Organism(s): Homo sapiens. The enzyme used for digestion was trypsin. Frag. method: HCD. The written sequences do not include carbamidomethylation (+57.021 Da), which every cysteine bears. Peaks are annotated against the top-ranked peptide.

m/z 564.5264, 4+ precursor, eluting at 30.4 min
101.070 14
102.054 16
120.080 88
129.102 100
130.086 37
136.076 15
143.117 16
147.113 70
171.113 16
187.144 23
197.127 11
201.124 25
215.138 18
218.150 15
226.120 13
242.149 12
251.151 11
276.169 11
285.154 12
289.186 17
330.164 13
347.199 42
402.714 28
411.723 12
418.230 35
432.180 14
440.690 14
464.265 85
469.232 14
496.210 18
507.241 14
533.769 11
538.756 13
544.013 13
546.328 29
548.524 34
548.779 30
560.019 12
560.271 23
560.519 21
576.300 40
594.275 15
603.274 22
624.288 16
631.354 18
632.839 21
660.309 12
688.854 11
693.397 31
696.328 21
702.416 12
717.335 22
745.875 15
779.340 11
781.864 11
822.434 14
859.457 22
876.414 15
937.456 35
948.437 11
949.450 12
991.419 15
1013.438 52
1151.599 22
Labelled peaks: [(147.113, "y1"), (218.150, "y2"), (289.186, "y3"), (418.230, "y4"), (546.328, "y5"), (693.397, "y6"), (347.199, "y6²⁺"), (822.434, "y7"), (411.723, "y7²⁺"), (937.456, "y8"), (469.232, "y8²⁺"), (1151.599, "y10"), (576.300, "y10²⁺"), (632.839, "y11²⁺"), (432.180, "b7²⁺"), (991.419, "b8"), (496.210, "b8²⁺"), (603.274, "b10²⁺"), (717.335, "b12²⁺"), (781.864, "b13²⁺"), (129.102, "y1-H2O"), (130.086, "y1-NH3"), (201.124, "y2-NH3"), (402.714, "y7-H2O²⁺"), (745.875, "y13-NH3²⁺"), (594.275, "b10-H2O²⁺"), (548.524, "precursor-CH4SO⁴⁺"), (560.019, "precursor-H2O⁴⁺"), (560.271, "precursor-NH3⁴⁺"), (187.144, "int(IT-CO)"), (197.127, "int(IT-H2O)"), (215.138, "int(IT)"), (242.149, "int(QI)"), (276.169, "int(FK)"), (330.164, "int(TLD)"), (101.070, "immonium Q"), (102.054, "immonium E"), (120.080, "immonium F"), (548.779, "precursor-CH4SO⁴⁺ isotope"), (560.519, "precursor-NH3⁴⁺ isotope")]
Leading candidate: M[+15.9949]DKNKDDQITLDEFKEAAK
Certainty: 0.99
Molecular formula: C95H155N25O36S; Theoretical neutral mass: 2254.0787 Da; Share of listed intensity explained: 70%; Cleavages seen: 12 of 18; Measured neutral mass: 2254.076 Da